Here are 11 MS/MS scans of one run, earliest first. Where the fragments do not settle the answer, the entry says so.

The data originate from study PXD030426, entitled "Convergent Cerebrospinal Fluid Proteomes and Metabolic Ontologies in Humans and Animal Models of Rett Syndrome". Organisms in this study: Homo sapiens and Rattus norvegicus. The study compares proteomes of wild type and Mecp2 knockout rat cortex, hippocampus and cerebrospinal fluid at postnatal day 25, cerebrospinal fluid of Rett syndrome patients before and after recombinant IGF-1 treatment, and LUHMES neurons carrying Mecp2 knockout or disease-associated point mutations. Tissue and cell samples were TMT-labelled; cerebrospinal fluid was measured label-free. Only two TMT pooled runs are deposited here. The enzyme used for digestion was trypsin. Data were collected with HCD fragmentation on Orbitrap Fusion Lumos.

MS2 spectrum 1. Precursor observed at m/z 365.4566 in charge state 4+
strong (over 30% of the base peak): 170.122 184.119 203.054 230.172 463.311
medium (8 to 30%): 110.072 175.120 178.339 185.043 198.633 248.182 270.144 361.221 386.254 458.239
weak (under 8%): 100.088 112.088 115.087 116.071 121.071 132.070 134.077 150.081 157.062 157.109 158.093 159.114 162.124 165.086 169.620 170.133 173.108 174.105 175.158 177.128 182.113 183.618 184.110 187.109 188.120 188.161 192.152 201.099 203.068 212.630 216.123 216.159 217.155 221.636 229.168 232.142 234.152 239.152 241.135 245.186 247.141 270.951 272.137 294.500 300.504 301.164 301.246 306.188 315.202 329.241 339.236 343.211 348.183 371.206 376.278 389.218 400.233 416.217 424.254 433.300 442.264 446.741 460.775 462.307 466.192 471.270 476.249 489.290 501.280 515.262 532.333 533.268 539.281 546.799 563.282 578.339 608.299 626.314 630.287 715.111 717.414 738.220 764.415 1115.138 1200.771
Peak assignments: 376.28 [y1 +K(tmt)] | 463.31 [y2 +S] | 578.34 [y3 +N(deam)] | 460.78 [y6^2+ +SVR] | 546.80 [y8^2+ +GD] | 184.12 [b1^2+ +(tmt)-H] | 424.25 [b2 +G] | 212.63 [b2^2+] | 539.28 [b3 +D] | 270.14 [b3^2+] | 626.31 [b4 +S] | 294.50 [b6^3+ +VR] | 717.41 [y4-NH3] | 608.30 [b4-H2O] | 533.27 [b8-H2O^2+] | 339.24 [a1] | 343.21 [int(SVR)] | 371.21 [int(VRN(deam))] | 458.24 [int(DSVR)] | 110.07 [imm H] | 112.09 [imm R-NH3] | 230.17 [whole tag]
Proposed sequence: (tmt)-HGDSVRN(deam)SK(tmt)
Reliability: secure
Other candidates: none close
Elemental formula: C55[13C]8H105N17[15N]2O20; Monoisotopic mass: 1457.7992 Da; Mass error: -1.3 ppm; Residues whose order the peaks leave open: V5-R6

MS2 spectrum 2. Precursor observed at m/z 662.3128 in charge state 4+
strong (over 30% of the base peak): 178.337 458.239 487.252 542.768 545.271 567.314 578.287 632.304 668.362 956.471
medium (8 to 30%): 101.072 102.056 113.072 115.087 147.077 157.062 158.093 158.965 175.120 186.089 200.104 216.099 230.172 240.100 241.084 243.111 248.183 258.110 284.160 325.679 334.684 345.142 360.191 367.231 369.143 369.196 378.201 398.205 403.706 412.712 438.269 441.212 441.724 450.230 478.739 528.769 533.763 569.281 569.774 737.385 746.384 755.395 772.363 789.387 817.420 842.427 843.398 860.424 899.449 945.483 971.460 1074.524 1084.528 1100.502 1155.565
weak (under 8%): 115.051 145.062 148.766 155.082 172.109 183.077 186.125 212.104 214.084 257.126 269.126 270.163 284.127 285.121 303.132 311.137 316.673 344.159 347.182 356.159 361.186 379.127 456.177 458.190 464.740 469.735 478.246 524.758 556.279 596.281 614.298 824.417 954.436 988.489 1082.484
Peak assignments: 175.12 [y1 +R] | 361.19 [y3 +GE] | 458.24 [y4 +P] | 545.27 [y5 +S] | 632.30 [y6 +S] | 988.49 [y9 +Q(deam)AR] | 367.23 [b1 +(tmt)-H] | 438.27 [b2 +A] | 567.31 [b3 +E] | 284.16 [b3^2+] | 668.36 [b4 +T] | 334.68 [b4^2+] | 755.40 [b5 +S] | 378.20 [b5^2+] | 842.43 [b6 +S] | 899.45 [b7 +G] | 450.23 [b7^2+] | 956.47 [b8 +G] | 478.74 [b8^2+] | 1084.53 [b9 +Q] | 542.77 [b9^2+] | 1155.57 [b10 +A] | 578.29 [b10^2+] | 158.09 [y1-NH3] | 344.16 [y3-NH3] | 441.21 [y4-NH3] | 614.30 [y6-H2O] | 971.46 [y9-NH3] | 1100.50 [y10-NH3] | 772.36 [y15-H2O^2+] | 325.68 [b4-H2O^2+] | 737.39 [b5-H2O] | 369.20 [b5-H2O^2+] | 824.42 [b6-H2O] | 412.71 [b6-H2O^2+] | 469.74 [b8-H2O^2+] | 533.76 [b9-H2O^2+] | 569.28 [b10-H2O^2+] | 569.77 [b10-NH3^2+] | 115.05 [int(GG)] | 145.06 [int(SG)] | 155.08 [int(PG)] | 172.11 [int(QA-CO)] | 186.09 [int(GQ)] | 200.10 [int(QA)] | 216.10 [int(SQ)] | 240.10 [int(QE-H2O)] | 243.11 [int(GGQ)] | 257.13 [int(GQA)] | 258.11 [int(QE)] | 284.13 [int(PGE)] | 285.12 [int(SSQ-H2O)] | 303.13 [int(SSQ)] | 345.14 [int(SQE)] | 458.19 [int(QEQ(deam)A)] | 101.07 [imm Q] | 102.06 [imm E] | 230.17 [whole tag]
Proposed sequence: (tmt)-HAETSSGGQAASSQEQ(deam)ARSSPGER at M+1
Reliability: probable
Other candidates: none close
Elemental formula: C101[13C]4H170N35[15N]O44; Monoisotopic mass: 2644.2276 Da; Residues whose order the peaks leave open: A11-E15, Q16-R18, G22-E23

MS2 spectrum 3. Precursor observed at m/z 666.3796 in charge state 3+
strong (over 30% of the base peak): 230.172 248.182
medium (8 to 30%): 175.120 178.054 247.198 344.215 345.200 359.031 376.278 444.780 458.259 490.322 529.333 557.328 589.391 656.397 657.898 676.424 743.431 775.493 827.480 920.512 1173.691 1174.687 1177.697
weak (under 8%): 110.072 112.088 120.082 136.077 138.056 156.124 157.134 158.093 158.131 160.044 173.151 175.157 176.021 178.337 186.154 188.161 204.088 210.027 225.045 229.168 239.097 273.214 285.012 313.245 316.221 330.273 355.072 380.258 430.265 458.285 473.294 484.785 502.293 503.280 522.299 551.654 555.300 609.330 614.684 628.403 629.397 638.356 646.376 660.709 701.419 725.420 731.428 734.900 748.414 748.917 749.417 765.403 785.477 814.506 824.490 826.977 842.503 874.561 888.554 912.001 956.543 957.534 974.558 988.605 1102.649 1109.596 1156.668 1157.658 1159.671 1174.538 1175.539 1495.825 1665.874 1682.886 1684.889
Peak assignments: 175.12 [y1 +R] | 380.26 [y4^2+ +INK(tmt)] | 888.55 [y5 +E] | 444.78 [y5^2+] | 502.29 [y6^2+ +D] | 826.98 [y9^2+ +K(tmt)YE] | 551.65 [y9^3+] | 345.20 [b1 +(tmt)-N(deam)] | 1109.60 [b5] | 555.30 [b5^2+] | 158.09 [y1-NH3] | 629.40 [y3-NH3] | 660.71 [p-NH3^3+] | 112.09 [imm R-NH3] | 136.08 [imm Y] | 230.17 [whole tag] | 827.48 [y9^2+ isotope]
Proposed sequence: (tmt)-N(deam)K(tmt)YEDEINK(tmt)R
Reliability: uncertain
Other candidates: none close

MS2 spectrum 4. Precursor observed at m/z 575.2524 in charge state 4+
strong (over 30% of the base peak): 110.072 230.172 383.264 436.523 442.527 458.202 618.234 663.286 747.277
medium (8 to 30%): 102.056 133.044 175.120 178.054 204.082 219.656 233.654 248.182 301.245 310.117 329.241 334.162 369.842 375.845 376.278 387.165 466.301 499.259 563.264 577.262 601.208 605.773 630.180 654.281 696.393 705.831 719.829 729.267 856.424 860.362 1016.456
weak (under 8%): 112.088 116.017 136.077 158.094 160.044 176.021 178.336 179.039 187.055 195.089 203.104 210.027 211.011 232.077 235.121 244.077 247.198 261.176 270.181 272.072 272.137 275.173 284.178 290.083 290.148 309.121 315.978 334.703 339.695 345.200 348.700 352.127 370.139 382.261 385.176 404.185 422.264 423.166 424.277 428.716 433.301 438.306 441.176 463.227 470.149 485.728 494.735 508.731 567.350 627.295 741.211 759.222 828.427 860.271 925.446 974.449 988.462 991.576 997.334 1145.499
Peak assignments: 175.12 [y1 +R] | 290.15 [y2 +D] | 387.17 [y3 +D(-h2o)] | 458.20 [y4 +A] | 618.23 [y5 +C(cam)] | 747.28 [y6 +E] | 860.36 [y7 +L] | 1145.50 [y10 +GDL] | 329.24 [b1 +(tmt)-V] | 466.30 [b2 +H] | 233.65 [b2^2+] | 567.35 [b3 +T] | 284.18 [b3^2+] | 696.39 [b4 +E] | 348.70 [b4^2+] | 856.42 [b5 +C(cam)] | 428.72 [b5^2+] | 1016.46 [b6 +C(cam)] | 508.73 [b6^2+] | 577.26 [b7^2+ +H] | 385.18 [b7^3+] | 605.77 [b8^2+ +G] | 404.19 [b8^3+] | 663.29 [b9^2+ +D] | 442.53 [b9^3+] | 719.83 [b10^2+ +L] | 158.09 [y1-NH3] | 272.14 [y2-H2O] | 370.14 [y3-NH3] | 441.18 [y4-NH3] | 601.21 [y5-NH3] | 729.27 [y6-H2O] | 275.17 [b3-H2O^2+] | 339.70 [b4-H2O^2+] | 654.28 [b9-H2O^2+] | 301.25 [a1] | 438.31 [a2] | 828.43 [a5] | 988.46 [a6] | 195.09 [int(HG)] | 204.08 [int(C(cam)A-CO)] | 232.08 [int(C(cam)A)] | 272.07 [int(EC(cam)-H2O)] | 290.08 [int(EC(cam))] | 310.12 [int(HGD)] | 470.15 [int(C(cam)HGD)] | 102.06 [imm E] | 110.07 [imm H] | 112.09 [imm R-NH3] | 133.04 [imm C(cam)] | 230.17 [whole tag]
Proposed sequence: (tmt)-VHTEC(cam)C(cam)HGDLLEC(cam)AD(-h2o)DR
Reliability: favoured
Other candidates: (tmt)-VHTEC(cam)C(cam)HGDLLEC(cam)ADD(-h2o)R (outside chance)
The fragments leave the site open.

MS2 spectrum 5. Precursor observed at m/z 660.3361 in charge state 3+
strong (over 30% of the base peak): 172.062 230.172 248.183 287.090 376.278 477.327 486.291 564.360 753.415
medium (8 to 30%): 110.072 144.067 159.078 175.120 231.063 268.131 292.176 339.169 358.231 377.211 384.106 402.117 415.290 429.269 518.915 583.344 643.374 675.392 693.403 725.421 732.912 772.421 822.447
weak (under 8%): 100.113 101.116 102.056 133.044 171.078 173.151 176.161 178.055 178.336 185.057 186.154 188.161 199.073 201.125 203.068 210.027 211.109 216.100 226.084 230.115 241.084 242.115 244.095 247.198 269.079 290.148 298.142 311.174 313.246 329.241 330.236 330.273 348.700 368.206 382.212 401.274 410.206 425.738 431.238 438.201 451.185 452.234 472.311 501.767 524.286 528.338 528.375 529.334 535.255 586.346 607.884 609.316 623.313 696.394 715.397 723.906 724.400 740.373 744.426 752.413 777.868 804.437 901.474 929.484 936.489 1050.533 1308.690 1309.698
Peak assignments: 376.28 [y1 +K(tmt)] | 477.33 [y2 +T] | 564.36 [y3 +S] | 693.40 [y4 +E] | 822.45 [y5 +E] | 936.49 [y6 +N] | 1050.53 [y8 +GG] | 929.48 [b6] | 675.39 [y4-H2O] | 804.44 [y5-H2O] | 102.06 [imm E] | 230.17 [whole tag]
Proposed sequence: (tmt)-ADDLGK(succ)GGNEESTK(tmt)
Reliability: probable
Other candidates: none close
Elemental formula: C76[13C]8H137N19[15N]2O33; Monoisotopic mass: 1977.9897 Da; Mass error: -1.6 ppm; Residues whose order the peaks leave open: A1-K6

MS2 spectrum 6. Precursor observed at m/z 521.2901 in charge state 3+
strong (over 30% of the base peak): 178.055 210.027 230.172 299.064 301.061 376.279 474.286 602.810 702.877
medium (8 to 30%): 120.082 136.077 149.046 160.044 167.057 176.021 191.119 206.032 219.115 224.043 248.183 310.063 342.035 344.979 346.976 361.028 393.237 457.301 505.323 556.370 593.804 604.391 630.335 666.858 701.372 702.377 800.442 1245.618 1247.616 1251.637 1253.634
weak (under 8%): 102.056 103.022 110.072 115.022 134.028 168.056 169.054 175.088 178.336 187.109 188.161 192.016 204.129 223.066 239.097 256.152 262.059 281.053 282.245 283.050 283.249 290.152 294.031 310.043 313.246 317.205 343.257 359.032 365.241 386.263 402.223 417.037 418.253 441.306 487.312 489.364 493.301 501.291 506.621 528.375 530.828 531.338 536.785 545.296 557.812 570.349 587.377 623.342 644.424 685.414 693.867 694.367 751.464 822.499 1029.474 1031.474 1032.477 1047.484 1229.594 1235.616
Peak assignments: no assignments
Proposed sequence: unassigned

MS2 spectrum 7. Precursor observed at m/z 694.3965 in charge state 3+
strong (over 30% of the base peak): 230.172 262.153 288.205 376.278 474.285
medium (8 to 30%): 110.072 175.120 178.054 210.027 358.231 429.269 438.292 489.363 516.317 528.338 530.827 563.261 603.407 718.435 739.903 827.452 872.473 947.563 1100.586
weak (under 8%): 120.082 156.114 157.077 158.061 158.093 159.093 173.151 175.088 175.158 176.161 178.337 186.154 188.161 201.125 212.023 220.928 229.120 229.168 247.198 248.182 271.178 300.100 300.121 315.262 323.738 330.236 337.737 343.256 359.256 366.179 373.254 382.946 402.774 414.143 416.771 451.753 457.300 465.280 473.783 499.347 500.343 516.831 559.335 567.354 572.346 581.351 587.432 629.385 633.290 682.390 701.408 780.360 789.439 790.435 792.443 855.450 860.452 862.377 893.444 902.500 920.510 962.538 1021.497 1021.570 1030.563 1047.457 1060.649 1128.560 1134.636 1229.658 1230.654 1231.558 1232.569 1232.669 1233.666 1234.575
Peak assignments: 376.28 [y1 +K(tmt)] | 489.36 [y2 +L] | 603.41 [y3 +N] | 718.44 [y4 +D] | 920.51 [y5 +W(ox)] | 1134.64 [y7 +LT] | 587.43 [b1 +(tmt)-K(tmt)] | 337.74 [b2^2+ +S] | 373.25 [b3^2+ +A] | 416.77 [b4^2+ +S] | 947.56 [b5 +D] | 474.29 [b5^2+] | 1060.65 [b6 +L] | 530.83 [b6^2+] | 581.35 [b7^2+ +T] | 682.39 [b8^2+ +W(ox)] | 739.90 [b9^2+ +D] | 701.41 [y4-NH3] | 902.50 [y5-H2O] | 451.75 [y5-H2O^2+] | 465.28 [b5-H2O^2+] | 572.35 [b7-H2O^2+] | 159.09 [imm W] | 230.17 [whole tag]
Proposed sequence: (tmt)-K(tmt)SASDLTW(ox)DNLK(tmt)
Reliability: probable
Other candidates: none close
Elemental formula: C84[13C]12H156N19[15N]3O28; Monoisotopic mass: 2080.1773 Da; Mass error: -4.6 ppm; Residues whose order the peaks leave open: none

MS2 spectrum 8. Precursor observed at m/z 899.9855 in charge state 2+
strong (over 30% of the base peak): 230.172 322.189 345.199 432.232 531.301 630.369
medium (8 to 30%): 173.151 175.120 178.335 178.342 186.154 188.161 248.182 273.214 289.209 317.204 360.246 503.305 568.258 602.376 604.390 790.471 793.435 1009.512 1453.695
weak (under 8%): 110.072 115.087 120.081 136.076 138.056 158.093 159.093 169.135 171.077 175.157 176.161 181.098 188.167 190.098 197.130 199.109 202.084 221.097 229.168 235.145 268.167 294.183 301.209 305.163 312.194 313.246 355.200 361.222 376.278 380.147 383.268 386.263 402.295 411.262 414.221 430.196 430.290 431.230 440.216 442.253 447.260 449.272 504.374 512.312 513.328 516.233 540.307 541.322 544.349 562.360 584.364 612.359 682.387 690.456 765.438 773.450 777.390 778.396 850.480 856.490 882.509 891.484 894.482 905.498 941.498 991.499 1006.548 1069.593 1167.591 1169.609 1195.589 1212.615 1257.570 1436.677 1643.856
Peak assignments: 376.28 [y1 +K(tmt)] | 604.39 [y2 +K(succ)] | 790.47 [y3 +W] | 905.50 [y4 +D] | 1006.55 [y5 +T] | 1169.61 [y6 +Y] | 317.20 [b1 +(tmt)-S] | 432.23 [b2 +D] | 531.30 [b3 +V] | 630.37 [b4 +V] | 793.44 [b5 +Y] | 894.48 [b6 +T] | 1009.51 [b7 +D] | 1195.59 [b8 +W] | 773.45 [y3-NH3] | 414.22 [b2-H2O] | 612.36 [b4-H2O] | 991.50 [b7-H2O] | 289.21 [a1] | 503.31 [a3] | 602.38 [a4] | 765.44 [a5] | 1167.59 [a8] | 891.48 [p-NH3^2+] | 380.15 [int(YTD)] | 136.08 [imm Y] | 159.09 [imm W] | 230.17 [whole tag]
Proposed sequence: (tmt)-SDVVYTDWK(succ)K(tmt)
Reliability: probable
Other candidates: none close
Elemental formula: C77[13C]8H129N15[15N]2O25; Monoisotopic mass: 1797.9555 Da; Mass error: +0.5 ppm; Residues whose order the peaks leave open: none

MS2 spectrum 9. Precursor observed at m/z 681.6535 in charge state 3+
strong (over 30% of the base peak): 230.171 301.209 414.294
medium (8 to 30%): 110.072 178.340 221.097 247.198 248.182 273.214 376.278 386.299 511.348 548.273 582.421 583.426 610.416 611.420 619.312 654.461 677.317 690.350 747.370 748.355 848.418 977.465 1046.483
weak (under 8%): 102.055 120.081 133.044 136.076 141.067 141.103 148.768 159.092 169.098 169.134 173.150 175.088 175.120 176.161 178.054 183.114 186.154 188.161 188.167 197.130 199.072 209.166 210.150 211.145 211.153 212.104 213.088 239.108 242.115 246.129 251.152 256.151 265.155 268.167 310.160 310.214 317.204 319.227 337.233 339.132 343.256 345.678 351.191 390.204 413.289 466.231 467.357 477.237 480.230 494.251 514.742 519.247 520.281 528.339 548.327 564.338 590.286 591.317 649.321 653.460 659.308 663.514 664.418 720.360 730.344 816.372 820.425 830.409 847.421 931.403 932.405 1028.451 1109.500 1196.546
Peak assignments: 175.12 [y1 +R] | 816.37 [y5] | 931.40 [y6 +D] | 1028.45 [y7 +P] | 1196.55 [y9 +PA] | 390.20 [b1 +(tmt)-C(cam)] | 519.25 [b2 +E] | 590.29 [b3 +A] | 677.32 [b4 +S] | 748.36 [b5 +A] | 847.42 [b6 +V] | 659.31 [b4-H2O] | 730.34 [b5-H2O] | 649.32 [a4] | 720.36 [a5] | 102.06 [imm E] | 120.08 [imm F] | 133.04 [imm C(cam)] | 136.08 [imm Y] | 159.09 [imm W] | 230.17 [whole tag]
Proposed sequence: (tmt)-C(cam)EASAVPAPDFEW(ox)YR
Reliability: outside chance
Other candidates: none close

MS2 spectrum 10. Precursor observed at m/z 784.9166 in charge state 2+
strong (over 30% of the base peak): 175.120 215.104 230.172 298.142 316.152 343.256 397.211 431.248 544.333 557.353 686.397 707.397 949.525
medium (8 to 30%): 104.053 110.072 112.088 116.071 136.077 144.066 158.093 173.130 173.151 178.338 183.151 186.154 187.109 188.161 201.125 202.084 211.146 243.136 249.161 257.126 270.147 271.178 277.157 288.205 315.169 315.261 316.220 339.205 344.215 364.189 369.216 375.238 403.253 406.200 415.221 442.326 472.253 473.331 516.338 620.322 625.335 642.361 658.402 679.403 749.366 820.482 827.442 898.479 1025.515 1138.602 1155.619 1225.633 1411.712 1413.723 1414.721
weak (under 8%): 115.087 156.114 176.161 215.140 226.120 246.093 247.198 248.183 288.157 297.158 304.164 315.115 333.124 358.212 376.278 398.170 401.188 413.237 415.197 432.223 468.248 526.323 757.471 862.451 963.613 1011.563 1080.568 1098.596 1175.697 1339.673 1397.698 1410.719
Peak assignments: 175.12 [y1 +R] | 288.21 [y2 +L] | 375.24 [y3 +S] | 620.32 [y5 +MN] | 749.37 [y6 +Q(deam)] | 862.45 [y7 +L] | 1025.52 [y8 +Y] | 1225.63 [y10 +TV] | 344.22 [b1 +(tmt)-N] | 544.33 [b3 +TV] | 707.40 [b4 +Y] | 820.48 [b5 +L] | 949.53 [b6 +Q(deam)] | 1080.57 [b7 +M] | 158.09 [y1-NH3] | 271.18 [y2-NH3] | 358.21 [y3-NH3] | 472.25 [y4-NH3] | 526.32 [b3-H2O] | 316.22 [a1] | 516.34 [a3] | 679.40 [a4] | 297.16 [int(NSL-H2O)] | 315.12 [int(MNS-H2O)] | 315.17 [int(NSL)] | 333.12 [int(MNS)] | 364.19 [int(TVY)] | 406.20 [int(YLQ(deam))] | 104.05 [imm M] | 112.09 [imm R-NH3] | 136.08 [imm Y] | 230.17 [whole tag]
Proposed sequence: (tmt)-NTVYLQ(deam)MNSLR
Reliability: secure
Other candidates: none close
Elemental formula: C65[13C]4H114N17[15N]O21S; Monoisotopic mass: 1567.8231 Da; Mass error: -2.8 ppm; Residues whose order the peaks leave open: T2-V3

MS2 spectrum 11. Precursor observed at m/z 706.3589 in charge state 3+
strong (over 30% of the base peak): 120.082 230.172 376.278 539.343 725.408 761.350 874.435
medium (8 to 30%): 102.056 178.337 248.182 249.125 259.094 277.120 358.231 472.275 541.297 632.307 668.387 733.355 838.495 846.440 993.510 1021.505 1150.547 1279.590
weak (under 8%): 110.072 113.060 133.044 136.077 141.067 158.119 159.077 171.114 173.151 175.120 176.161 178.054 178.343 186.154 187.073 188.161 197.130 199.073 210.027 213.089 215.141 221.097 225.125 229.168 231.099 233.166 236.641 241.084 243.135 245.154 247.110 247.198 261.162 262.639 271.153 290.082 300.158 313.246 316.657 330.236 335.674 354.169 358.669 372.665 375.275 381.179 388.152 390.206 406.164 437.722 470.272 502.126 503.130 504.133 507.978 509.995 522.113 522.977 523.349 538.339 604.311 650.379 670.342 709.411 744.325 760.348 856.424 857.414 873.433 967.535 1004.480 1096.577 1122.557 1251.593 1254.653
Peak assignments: 376.28 [y1 +K(tmt)] | 539.34 [y2 +Y] | 668.39 [y3 +E] | 725.41 [y4 +G] | 838.50 [y5 +L] | 967.54 [y6 +Q(deam)] | 1096.58 [y7 +E] | 358.23 [b1 +(tmt)-Q] | 472.28 [b2 +N] | 632.31 [b3 +C(cam)] | 761.35 [b4 +E] | 874.44 [b5 +L] | 1021.51 [b6 +F] | 1150.55 [b7 +E] | 1279.59 [b8 +Q(deam)] | 650.38 [y3-H2O] | 744.33 [b4-NH3] | 856.42 [b5-H2O] | 857.41 [b5-NH3] | 1004.48 [b6-NH3] | 330.24 [a1] | 604.31 [a3] | 733.36 [a4] | 846.44 [a5] | 993.51 [a6] | 1122.56 [a7] | 1251.59 [a8] | 159.08 [int(GE-CO)] | 171.11 [int(LG)] | 187.07 [int(GE)] | 215.14 [int(EL-CO)] | 225.13 [int(EL-H2O)] | 231.10 [int(EQ(deam)-CO)] | 233.17 [int(LF-CO)] | 241.08 [int(EQ(deam)-H2O)] | 243.14 [int(EL)] | 249.13 [int(FE-CO)] | 259.09 [int(EQ(deam))] | 261.16 [int(LF)] | 277.12 [int(FE)] | 290.08 [int(C(cam)E)] | 300.16 [int(Q(deam)LG)] | 388.15 [int(FEQ(deam)-H2O)] | 390.21 [int(ELF)] | 406.16 [int(FEQ(deam))] | 102.06 [imm E] | 120.08 [imm F] | 133.04 [imm C(cam)] | 136.08 [imm Y] | 230.17 [whole tag]
Proposed sequence: (tmt)-QNC(cam)ELFEQ(deam)LGEYK(tmt)
Reliability: secure
Other candidates: none close
Elemental formula: C88[13C]8H147N19[15N]2O30S; Monoisotopic mass: 2116.0553 Da; Mass error: -0.2 ppm; Residues whose order the peaks leave open: none